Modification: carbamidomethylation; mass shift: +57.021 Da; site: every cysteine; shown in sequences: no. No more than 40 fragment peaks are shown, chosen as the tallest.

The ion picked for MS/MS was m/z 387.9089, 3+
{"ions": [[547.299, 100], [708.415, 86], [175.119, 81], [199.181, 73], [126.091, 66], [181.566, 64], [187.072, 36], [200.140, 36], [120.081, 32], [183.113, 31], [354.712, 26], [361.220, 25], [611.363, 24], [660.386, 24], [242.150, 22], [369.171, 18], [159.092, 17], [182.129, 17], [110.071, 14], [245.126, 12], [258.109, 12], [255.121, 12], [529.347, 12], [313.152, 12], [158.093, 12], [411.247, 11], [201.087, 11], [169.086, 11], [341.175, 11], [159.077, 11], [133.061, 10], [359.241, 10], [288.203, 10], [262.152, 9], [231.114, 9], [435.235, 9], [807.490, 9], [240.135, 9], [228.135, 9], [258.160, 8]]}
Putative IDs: {"IIQVPSLHVR": 0.99}
Mods: none; Backbone bonds with an ion: 5 of 9; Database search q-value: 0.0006; Protein match: Family of serine hydrolases 3 (FSH3, Q99369); Organism: Saccharomyces cerevisiae; Observed mass: 1160.705 Da
Ions assigned: {"708.415": "y6", "175.119": "y1", "199.181": "a2", "354.712": "y6++", "611.363": "y5", "110.071": "imm. H", "158.093": "y1-NH3", "411.247": "y3", "435.235": "PSLH internal", "807.490": "y7"}

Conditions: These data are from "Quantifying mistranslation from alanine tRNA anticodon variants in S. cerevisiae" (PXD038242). Sample organism: Saccharomyces cerevisiae. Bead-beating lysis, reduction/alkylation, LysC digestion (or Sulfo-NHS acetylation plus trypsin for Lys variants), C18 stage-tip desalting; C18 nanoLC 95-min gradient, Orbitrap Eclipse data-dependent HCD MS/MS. Recorded for this sample: material: cells; medium: medium lacking leucine and uracil. Digested with trypsin. Fragmentation was carried out by HCD, with Orbitrap Eclipse as the instrument.